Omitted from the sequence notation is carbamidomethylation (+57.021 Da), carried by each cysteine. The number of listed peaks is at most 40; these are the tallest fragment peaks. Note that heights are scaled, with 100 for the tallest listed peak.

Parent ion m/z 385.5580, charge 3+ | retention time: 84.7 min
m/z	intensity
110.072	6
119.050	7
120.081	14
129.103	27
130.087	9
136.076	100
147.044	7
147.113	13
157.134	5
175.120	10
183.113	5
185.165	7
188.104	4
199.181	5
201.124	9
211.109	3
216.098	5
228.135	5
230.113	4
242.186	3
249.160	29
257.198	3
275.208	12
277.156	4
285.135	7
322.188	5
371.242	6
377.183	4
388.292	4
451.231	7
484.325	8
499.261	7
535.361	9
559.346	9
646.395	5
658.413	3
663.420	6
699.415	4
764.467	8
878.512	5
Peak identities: 147.113 y1 +K, 275.208 y2 +K, 388.292 y3 +I, 535.361 y4 +F, 663.420 y5 +Q, 764.467 y6 +T, 878.512 y7 +N, 277.156 b2 +YL, 129.103 y1-18, 130.087 y1-17, 257.198 y2-18, 646.395 y5-17, 249.160 a2, 188.104 int(NT-28), 216.098 int(NT), 228.135 int(LN), 230.113 int(TQ), 242.186 int(IK), 377.183 int(TQF), 120.081 imm F, 136.076 imm Y
Sequences that fit:
- YLNTQFIKK (0.99)
PTMs: none; Calculated monoisotopic mass: 1153.6495 Da; Precursor error: +2.3 ppm; Share of listed intensity explained: 69%; Backbone bonds with an ion: 7 of 8; Order not fixed by the main ion series: Y1-L2

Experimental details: organism=Homo sapiens. Conditions of this sample: strain: HEK293T; material: cells; method: Q Exactive, data-dependent MS/MS. The digest was prepared with trypsin. Fragmentation was done with HCD.